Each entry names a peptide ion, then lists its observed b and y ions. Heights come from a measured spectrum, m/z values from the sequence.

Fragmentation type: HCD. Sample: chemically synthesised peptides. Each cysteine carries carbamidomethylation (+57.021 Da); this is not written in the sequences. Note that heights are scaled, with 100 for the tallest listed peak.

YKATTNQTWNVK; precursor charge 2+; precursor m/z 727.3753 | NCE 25
mz:147.113 ab:10 <y1+>,
mz:292.166 ab:70 <b2+>,
mz:360.224 ab:10 <y3+>,
mz:363.203 ab:20 <b3+>,
mz:645.844 ab:40 <y11++>,
mz:647.351 ab:10 <y5+>,
mz:889.453 ab:10 <y7+>,
mz:990.500 ab:20 <y8+>,
mz:1091.548 ab:40 <y9+>,
mz:1162.585 ab:100 <y10+>

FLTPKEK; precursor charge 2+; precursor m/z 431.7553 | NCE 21
mz:147.113 ab:5 <y1+>,
mz:261.160 ab:52 <b2+>,
mz:276.155 ab:2 <y2+>,
mz:301.679 ab:11 <y5++>,
mz:358.221 ab:4 <y6++>,
mz:362.207 ab:15 <b3+>,
mz:404.250 ab:4 <y3+>,
mz:501.303 ab:42 <y4+>,
mz:602.351 ab:100 <y5+>,
mz:715.435 ab:12 <y6+>

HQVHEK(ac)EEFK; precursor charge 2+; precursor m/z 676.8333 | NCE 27
mz:147.113 ab:31 <y1+>,
mz:266.125 ab:82 <b2+>,
mz:294.181 ab:39 <y2+>,
mz:365.193 ab:37 <b3+>,
mz:423.224 ab:11 <y3+>,
mz:530.246 ab:43 <b8++>,
mz:603.781 ab:28 <b9++>,
mz:608.304 ab:52 <y9++>,
mz:631.295 ab:11 <b5+>,
mz:722.372 ab:12 <y5+>,
mz:851.415 ab:8 <y6+>,
mz:988.473 ab:70 <y7+>,
mz:1059.485 ab:38 <b8+>,
mz:1087.542 ab:100 <y8+>,
mz:1206.554 ab:12 <b9+>,
mz:1215.600 ab:32 <y9+>

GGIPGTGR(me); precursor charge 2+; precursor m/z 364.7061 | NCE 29
mz:115.050 ab:1 <b2+>,
mz:189.135 ab:3 <y1+>,
mz:228.134 ab:3 <b3+>,
mz:246.156 ab:3 <y2+>,
mz:251.143 ab:100 <y5++>,
mz:347.204 ab:10 <y3+>,
mz:404.225 ab:57 <y4+>,
mz:501.278 ab:92 <y5+>

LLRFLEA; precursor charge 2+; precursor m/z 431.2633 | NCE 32
mz:219.098 ab:7 <y2+>,
mz:227.175 ab:8 <b2+>,
mz:383.277 ab:44 <b3+>,
mz:530.345 ab:59 <b4+>,
mz:635.351 ab:58 <y5+>,
mz:643.429 ab:100 <b5+>,
mz:748.435 ab:52 <y6+>,
mz:772.472 ab:61 <b6+>

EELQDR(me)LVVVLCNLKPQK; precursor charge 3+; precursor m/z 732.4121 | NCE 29
mz:147.113 ab:15 <y1+>,
mz:259.092 ab:24 <b2+>,
mz:372.224 ab:100 <y3+>,
mz:444.242 ab:26 <y7++>,
mz:449.735 ab:28 <b7++>,
mz:499.269 ab:41 <b8++>,
mz:500.319 ab:30 <y4+>,
mz:500.784 ab:29 <y8++>,
mz:548.803 ab:59 <b9++>,
mz:550.318 ab:28 <y9++>,
mz:598.338 ab:15 <b10++>,
mz:613.403 ab:11 <y5+>,
mz:887.477 ab:96 <y7+>,
mz:898.463 ab:27 <b7+>,
mz:969.072 ab:17 <y16++>,
mz:997.531 ab:36 <b8+>,
mz:1000.561 ab:76 <y8+>,
mz:1096.600 ab:59 <b9+>,
mz:1099.629 ab:30 <y9+>,
mz:1195.668 ab:41 <b10+>

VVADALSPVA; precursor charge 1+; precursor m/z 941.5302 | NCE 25
mz:189.123 ab:1 <y2+>,
mz:199.144 ab:2 <b2+>,
mz:270.181 ab:1 <b3+>,
mz:286.176 ab:43 <y3+>,
mz:373.208 ab:54 <y4+>,
mz:385.208 ab:8 <b4+>,
mz:456.245 ab:25 <b5+>,
mz:486.292 ab:6 <y5+>,
mz:569.329 ab:56 <b6+>,
mz:656.361 ab:100 <b7+>,
mz:672.356 ab:4 <y7+>,
mz:743.393 ab:5 <y8+>,
mz:753.414 ab:10 <b8+>,
mz:852.483 ab:24 <b9+>

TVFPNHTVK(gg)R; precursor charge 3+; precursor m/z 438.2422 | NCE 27
mz:175.119 ab:3 <y1+>,
mz:201.123 ab:18 <b2+>,
mz:377.720 ab:7 <y5++>,
mz:434.741 ab:9 <y6++>,
mz:483.267 ab:48 <y7++>,
mz:516.325 ab:4 <y3+>,
mz:556.802 ab:100 <y8++>,
mz:606.336 ab:3 <y9++>,
mz:617.373 ab:11 <y4+>,
mz:754.432 ab:8 <y5+>,
mz:868.475 ab:8 <y6+>,
mz:965.528 ab:2 <y7+>

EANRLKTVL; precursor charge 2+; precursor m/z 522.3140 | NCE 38
mz:132.102 ab:17 <y1+>,
mz:201.087 ab:6 <b2+>,
mz:231.170 ab:23 <y2+>,
mz:315.130 ab:2 <b3+>,
mz:356.709 ab:2 <b6++>,
mz:407.233 ab:55 <b7++>,
mz:456.767 ab:11 <b8++>,
mz:457.793 ab:2 <y8++>,
mz:460.313 ab:3 <y4+>,
mz:471.231 ab:42 <b4+>,
mz:584.315 ab:21 <b5+>,
mz:712.410 ab:100 <b6+>,
mz:813.458 ab:24 <b7+>,
mz:843.541 ab:11 <y7+>,
mz:912.526 ab:5 <b8+>,
mz:914.578 ab:6 <y8+>

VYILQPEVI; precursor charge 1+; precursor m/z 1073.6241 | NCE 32
mz:231.170 ab:16 <y2+>,
mz:263.139 ab:100 <b2+>,
mz:360.213 ab:3 <y3+>,
mz:376.223 ab:100 <b3+>,
mz:457.266 ab:94 <y4+>,
mz:489.307 ab:23 <b4+>,
mz:585.324 ab:6 <y5+>,
mz:617.366 ab:15 <b5+>,
mz:843.461 ab:4 <b7+>